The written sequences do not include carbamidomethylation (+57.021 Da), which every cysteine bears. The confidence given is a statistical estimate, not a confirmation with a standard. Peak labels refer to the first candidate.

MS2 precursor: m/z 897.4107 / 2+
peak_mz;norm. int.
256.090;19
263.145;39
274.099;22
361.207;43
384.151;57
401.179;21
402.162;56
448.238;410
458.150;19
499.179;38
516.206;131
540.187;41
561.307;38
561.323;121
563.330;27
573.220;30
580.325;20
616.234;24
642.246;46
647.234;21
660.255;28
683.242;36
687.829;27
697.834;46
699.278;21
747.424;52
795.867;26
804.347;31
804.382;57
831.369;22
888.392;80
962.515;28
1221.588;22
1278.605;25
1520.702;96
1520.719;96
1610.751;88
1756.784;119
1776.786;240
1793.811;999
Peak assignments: 361.207: y3 +VDK, 448.238: y4 +S, 561.323: y5 +I, 747.424: y7 +SV, 962.515: y9 +SQ, 1221.588: y12 +SGD, 1278.605: y13 +G, 1520.719: y15 +QN, 804.382: y16(2+) +S, 274.099: b3 +DAS, 402.162: b4 +Q, 516.206: b5 +N, 573.220: b6 +G, 660.255: b7 +S, 687.829: y14-H2O(2+), 795.867: y16-NH3(2+), 831.369: y17-NH3(2+), 256.090: b3-H2O, 384.151: b4-H2O, 499.179: b5-NH3, 642.246: b7-H2O, 699.278: b8-H2O, 888.392: precursor-H2O(2+), 1793.811: precursor, 401.179: internal-ASQN
Top hit: DASQNGSGDSQSVISVDK - 0.99
Mods: none | Bond coverage: 11 of 17 | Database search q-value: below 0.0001 | Source protein: Transcription initiation factor IIA subunit 2 (TOA2, P32774) | Organism: Saccharomyces cerevisiae | Measured neutral mass: 1792.807 Da | Order not fixed by the main ion series: D1-A2, G8-D9, S10-Q11, S12-V13, V16-K18

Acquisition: The material is from Saccharomyces cerevisiae. Recorded for this sample: strain: BY4741; material: isolated vacuoles; genotype: vps35 deletion; time: stationary phase. Cleaved with trypsin. The mass spectrometer used for acquisition was timsTOF Pro.